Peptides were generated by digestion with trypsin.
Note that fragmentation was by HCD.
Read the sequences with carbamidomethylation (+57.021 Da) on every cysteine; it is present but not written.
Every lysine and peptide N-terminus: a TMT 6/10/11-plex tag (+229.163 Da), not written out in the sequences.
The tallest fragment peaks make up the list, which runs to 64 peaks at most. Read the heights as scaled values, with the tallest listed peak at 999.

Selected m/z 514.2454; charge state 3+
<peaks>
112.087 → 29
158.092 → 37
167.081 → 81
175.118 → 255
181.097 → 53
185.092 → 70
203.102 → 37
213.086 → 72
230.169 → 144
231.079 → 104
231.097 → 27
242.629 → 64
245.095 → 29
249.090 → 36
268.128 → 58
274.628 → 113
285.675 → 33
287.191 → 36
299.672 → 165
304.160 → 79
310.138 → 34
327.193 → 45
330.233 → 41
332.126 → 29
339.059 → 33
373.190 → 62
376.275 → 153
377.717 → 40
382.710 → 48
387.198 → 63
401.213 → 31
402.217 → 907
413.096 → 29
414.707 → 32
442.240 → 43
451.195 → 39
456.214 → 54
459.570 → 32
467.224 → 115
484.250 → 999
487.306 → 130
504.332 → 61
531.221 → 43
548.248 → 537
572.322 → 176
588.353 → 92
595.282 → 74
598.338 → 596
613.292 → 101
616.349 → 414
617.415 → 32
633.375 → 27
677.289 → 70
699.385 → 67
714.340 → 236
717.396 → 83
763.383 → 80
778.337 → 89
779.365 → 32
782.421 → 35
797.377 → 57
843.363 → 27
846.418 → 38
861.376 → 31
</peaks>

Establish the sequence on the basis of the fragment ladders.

Charge 3+ and m/z 514.2454 put the neutral mass of the precursor at 1539.714 Da.

With water plus a proton (19.018) as the starting point, the y ladder from the C-terminus reads:
y1 175.118: +156.100 = R
y2 304.160: +129.042 = E
y3 451.195: +147.035 = M(+15.99)
y4 548.248: +97.053 = P
y5 677.289: +129.041 = E
y6 778.337: +101.048 = T
From the last y ion to the whole peptide (MH+): 762.38 = an unread stretch

The b series goes from the N-terminus, and its starting value is a proton (1.007):
b1 287.191: +286.184 = G with the terminal +229.16
b2 402.217: +115.026 = D
b4 616.349: +214.132 = a gap that fits L/I + T (order open)
b5 763.383: +147.034 = M(+15.99)

What the steps support is GD{214.132}M[+15.9949]TEPM[+15.9949]ER; they leave the rest open.

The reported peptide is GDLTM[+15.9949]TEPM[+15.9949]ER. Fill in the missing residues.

LT accounts for the 214.132 gap (calc. 214.132).
Its calculated mass is 1539.711 Da, and the precursor gives 1539.714.

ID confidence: high, 99%
Fragment ions: 112.087 immonium R-NH3; 158.092 y1-NH3; 175.118 y1; 203.102 int TE-CO; 213.086 int TE-H2O; 230.169 whole tag; 231.079 int TM[+15.9949]-H2O; 231.097 int TE; 242.629 y4-CH4SO²⁺; 245.095 int PM[+15.9949]; 249.090 int TM[+15.9949]; 274.628 y4²⁺; 287.191 b1; 304.160 y2; 387.198 y3-CH4SO; 402.217 b2; 451.195 y3; 484.250 y4-CH4SO; 487.306 a3; 531.221 y4-NH3; 548.248 y4; 588.353 a4; 598.338 b4-H2O; 613.292 y5-CH4SO; 616.349 b4; 677.289 y5; 699.385 b5-CH4SO; 714.340 y6-CH4SO; 763.383 b5; 778.337 y6; 846.418 b6-H2O; 861.376 y7-CH4SO